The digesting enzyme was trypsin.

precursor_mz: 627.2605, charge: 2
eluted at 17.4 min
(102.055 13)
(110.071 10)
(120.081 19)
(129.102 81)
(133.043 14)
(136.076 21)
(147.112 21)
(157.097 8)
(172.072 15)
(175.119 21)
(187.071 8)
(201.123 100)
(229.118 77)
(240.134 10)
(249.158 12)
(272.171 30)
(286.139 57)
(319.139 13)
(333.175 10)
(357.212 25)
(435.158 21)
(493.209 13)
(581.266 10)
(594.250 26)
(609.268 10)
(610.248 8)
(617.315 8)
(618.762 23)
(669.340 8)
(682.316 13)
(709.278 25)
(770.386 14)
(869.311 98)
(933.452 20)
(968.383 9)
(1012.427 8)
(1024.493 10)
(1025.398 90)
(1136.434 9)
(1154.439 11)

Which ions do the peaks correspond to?
- 147.112: y1 +K
- 333.175: y3 +GE
- 493.209: y4 +C[Carbamidomethyl]
- 594.250: y5 +T
- 709.278: y6 +D
- 869.311: y7 +C[Carbamidomethyl]
- 435.158: y7 2+
- 968.383: y8 +V
- 1025.398: y9 +G
- 1154.439: y10 +E
- 229.118: b2 +VE
- 286.139: b3 +G
- 129.102: y1-H2O
- 1136.434: y10-H2O
- 201.123: a2
- 157.097: int GV
- 187.071: int EG
- 102.055: Imm-E
- 133.043: Imm-C(cam)

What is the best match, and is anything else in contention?
VEGVC[Carbamidomethyl]DTC[Carbamidomethyl]GEK
Match confidence: firm

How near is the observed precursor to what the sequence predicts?
The error is 0.0 ppm relative to the theoretical m/z of 627.2605.

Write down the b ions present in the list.
b2 and b3.